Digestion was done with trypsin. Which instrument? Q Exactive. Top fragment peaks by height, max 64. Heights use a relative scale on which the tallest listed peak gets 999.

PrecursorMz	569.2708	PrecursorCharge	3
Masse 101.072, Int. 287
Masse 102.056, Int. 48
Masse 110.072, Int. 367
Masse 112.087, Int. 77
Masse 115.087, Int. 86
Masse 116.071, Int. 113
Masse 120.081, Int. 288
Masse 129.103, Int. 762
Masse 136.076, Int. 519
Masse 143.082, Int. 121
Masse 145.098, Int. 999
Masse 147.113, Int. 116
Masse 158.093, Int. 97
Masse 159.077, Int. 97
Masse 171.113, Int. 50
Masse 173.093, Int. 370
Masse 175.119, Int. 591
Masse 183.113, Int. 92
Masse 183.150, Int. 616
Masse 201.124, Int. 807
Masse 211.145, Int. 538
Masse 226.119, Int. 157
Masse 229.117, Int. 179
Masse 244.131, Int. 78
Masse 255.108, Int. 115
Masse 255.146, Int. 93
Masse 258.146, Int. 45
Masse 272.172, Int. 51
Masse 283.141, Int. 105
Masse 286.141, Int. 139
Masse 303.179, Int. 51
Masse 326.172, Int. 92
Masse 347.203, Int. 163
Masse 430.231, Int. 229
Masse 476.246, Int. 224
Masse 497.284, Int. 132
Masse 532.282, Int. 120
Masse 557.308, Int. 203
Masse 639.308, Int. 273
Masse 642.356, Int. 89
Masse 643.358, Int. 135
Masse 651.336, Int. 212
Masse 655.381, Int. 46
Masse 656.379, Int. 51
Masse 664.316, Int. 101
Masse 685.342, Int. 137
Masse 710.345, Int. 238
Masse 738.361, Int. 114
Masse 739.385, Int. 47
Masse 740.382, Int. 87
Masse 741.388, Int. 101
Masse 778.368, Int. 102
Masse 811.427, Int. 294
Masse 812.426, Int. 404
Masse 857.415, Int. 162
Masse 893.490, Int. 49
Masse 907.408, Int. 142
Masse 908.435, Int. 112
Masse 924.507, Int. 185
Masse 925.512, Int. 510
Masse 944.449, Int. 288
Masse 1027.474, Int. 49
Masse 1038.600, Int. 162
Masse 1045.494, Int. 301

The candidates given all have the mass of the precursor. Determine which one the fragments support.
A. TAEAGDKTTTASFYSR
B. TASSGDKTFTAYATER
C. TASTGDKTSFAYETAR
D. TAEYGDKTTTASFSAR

(C)
b and y ions matched to peaks: 2 for A, 5 for B, 9 for C and 3 for D.

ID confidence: high, 99%
Ion assignments:
- imm E, 102.06
- imm R-NH3, 112.09
- imm F, 120.08
- imm Y, 136.08
- a2, 145.10
- y1-NH3, 158.09
- b2, 173.09
- y1, 175.12
- y3, 347.20
- y4, 476.25
- y5, 639.31
- y12-H2O++, 664.32
- y6, 710.35
- y7, 857.42
- y8, 944.45
- y9-H2O, 1027.47
- y9, 1045.49